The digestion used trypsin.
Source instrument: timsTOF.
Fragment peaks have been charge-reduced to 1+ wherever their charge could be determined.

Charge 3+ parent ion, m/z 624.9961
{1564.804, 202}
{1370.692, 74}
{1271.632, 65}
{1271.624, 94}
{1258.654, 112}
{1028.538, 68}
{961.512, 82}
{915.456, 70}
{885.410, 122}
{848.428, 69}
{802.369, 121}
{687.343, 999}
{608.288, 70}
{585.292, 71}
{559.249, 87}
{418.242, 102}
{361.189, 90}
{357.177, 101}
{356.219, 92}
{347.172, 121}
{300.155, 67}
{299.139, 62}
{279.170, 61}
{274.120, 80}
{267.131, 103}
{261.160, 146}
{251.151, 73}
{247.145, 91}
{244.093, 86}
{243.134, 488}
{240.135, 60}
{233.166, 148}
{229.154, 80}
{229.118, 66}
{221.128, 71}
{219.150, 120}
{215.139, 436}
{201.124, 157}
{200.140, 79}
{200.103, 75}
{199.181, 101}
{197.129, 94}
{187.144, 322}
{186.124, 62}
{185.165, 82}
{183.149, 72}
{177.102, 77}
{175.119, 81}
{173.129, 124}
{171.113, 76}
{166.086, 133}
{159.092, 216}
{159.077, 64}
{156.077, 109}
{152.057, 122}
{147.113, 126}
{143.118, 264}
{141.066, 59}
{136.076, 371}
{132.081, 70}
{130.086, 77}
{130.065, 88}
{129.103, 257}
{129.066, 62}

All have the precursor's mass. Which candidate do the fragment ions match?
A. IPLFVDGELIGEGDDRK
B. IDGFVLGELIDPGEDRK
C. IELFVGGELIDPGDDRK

The peptide is IELFVGGELIDPGDDRK (C).

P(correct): 0.99
Peak identities:
- y1, 147.113
- y3, 418.242
- y6, 687.343
- y7, 802.369
- y8, 915.456
- y9, 1028.538
- y12, 1271.624
- y13, 1370.692
- b2, 243.134
- b3, 356.219
- y1-H2O, 129.103
- y1-NH3, 130.086
- a2, 215.139
- int GGE, 244.093
- int GEL, 300.155
- int GGEL, 357.177
- int FVGG, 361.189